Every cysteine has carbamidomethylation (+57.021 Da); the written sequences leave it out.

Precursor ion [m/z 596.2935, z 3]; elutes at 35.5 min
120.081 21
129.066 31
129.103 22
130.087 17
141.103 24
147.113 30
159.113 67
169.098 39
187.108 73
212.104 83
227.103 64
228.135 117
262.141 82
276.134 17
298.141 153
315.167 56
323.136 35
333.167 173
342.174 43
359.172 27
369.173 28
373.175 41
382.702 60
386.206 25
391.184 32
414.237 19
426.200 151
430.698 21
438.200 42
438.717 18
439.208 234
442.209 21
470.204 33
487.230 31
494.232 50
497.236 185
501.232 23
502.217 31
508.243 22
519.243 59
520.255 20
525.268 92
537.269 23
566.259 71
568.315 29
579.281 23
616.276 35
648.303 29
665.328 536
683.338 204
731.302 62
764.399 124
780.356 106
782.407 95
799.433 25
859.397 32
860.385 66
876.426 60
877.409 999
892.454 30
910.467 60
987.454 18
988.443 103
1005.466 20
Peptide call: APEAQVSVQPNFQQ[Deamidated]DK
Probability: 95%
Alternative assignments: -
Molecular formula: C77H119N21O28; Precursor error: +3.0 ppm; Intensity explained: 86%; Cleavages seen: 11 of 15; Protein match: Prostaglandin-H2 D-isomerase (PTGDS, P41222); Location: 23-38; Neutral mass: 1785.859 Da; Residues the ladder does not order: A1-P2, A4-Q5, V6-S7, N11-F12
Peak annotations:
120.081 21 imm(F)
129.066 31 ?
129.103 22 y1-H2O
130.087 17 y1-NH3
141.103 24 a2
147.113 30 y1
159.113 67 internal VS-CO
169.098 39 b2
187.108 73 internal VS
212.104 83 internal PN
227.103 64 internal PE
228.135 117 internal QV
262.141 82 y2
276.134 17 internal FQ
298.141 153 b3
315.167 56 internal QVS
323.136 35 ?
333.167 173 ?
342.174 43 ?
359.172 27 internal PNF
369.173 28 ?
373.175 41 y3-H2O
382.702 60 ?
386.206 25 internal AQVS
391.184 32 y3
414.237 19 internal QVSV
426.200 151 internal PEAQ
430.698 21 y7-NH3++
438.200 42 ?
438.717 18 ?
439.208 234 y7++
442.209 21 ?
470.204 33 ?
487.230 31 internal QPNF
494.232 50 y8-H2O++
497.236 185 b5
501.232 23 y4-H2O
502.217 31 y4-NH3
508.243 22 ?
519.243 59 y4
520.255 20 ?
525.268 92 internal PEAQV
537.269 23 ?
566.259 71 ?
568.315 29 ?
579.281 23 b6-NH3
616.276 35 internal PNFQQ[Deamidated]
648.303 29 y5-H2O
665.328 536 b7-H2O
683.338 204 b7
731.302 62 internal PNFQQ[Deamidated]D
764.399 124 b8-H2O
780.356 106 y6
782.407 95 b8
799.433 25 ?
859.397 32 y7-H2O
860.385 66 y7-NH3
876.426 60 ?
877.409 999 y7
892.454 30 b9-H2O
910.467 60 b9
987.454 18 y8-H2O
988.443 103 y8-NH3
1005.466 20 y8

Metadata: Taxonomy: Homo sapiens. Fragmentation mode: HCD.